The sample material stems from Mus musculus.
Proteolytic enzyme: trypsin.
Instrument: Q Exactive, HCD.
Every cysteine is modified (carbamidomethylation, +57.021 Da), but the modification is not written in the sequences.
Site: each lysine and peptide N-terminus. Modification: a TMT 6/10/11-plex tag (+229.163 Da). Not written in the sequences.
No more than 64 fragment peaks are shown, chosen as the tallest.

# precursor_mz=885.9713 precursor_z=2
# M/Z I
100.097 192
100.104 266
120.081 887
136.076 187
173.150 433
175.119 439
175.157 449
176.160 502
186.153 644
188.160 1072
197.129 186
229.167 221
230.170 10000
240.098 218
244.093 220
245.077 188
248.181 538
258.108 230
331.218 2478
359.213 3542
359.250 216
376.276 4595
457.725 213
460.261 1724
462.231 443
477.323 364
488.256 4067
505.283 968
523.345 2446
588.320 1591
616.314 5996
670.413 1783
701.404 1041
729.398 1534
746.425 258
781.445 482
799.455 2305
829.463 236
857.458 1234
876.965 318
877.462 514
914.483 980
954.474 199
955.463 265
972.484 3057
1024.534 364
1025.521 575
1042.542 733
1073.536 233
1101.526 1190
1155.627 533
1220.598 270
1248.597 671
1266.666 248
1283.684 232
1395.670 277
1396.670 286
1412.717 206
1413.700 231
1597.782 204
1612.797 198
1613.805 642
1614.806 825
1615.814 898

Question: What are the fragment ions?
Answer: 376.276 = y1 +K, 523.345 = y2 +F, 670.413 = y3 +F, 799.455 = y4 +E, 914.483 = y5 +D, 1042.542 = y6 +Q, 1155.627 = y7 +I, 1283.684 = y8 +Q, 1412.717 = y9 +E, 359.213 = b1 +E, 488.256 = b2 +E, 616.314 = b3 +Q, 729.398 = b4 +I, 857.458 = b5 +Q, 972.484 = b6 +D, 1101.526 = b7 +E, 1248.597 = b8 +F, 1395.670 = b9 +F, 359.250 = y1-NH3, 781.445 = y4-H2O, 1024.534 = y6-H2O, 1025.521 = y6-NH3, 1266.666 = y8-NH3, 954.474 = b6-H2O, 955.463 = b6-NH3, 331.218 = a1, 460.261 = a2, 588.320 = a3, 701.404 = a4, 829.463 = a5, 1073.536 = a7, 1220.598 = a8, 876.965 = precursor-H2O++, 877.462 = precursor-NH3++, 240.098 = EQ-H2O internal, 244.093 = QD internal, 245.077 = DE internal, 258.108 = EQ internal, 120.081 = imm F, 230.170 = cleaved tag, 1396.670 = b9 isotope

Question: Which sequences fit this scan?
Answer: EEQIQDEFFK [99%]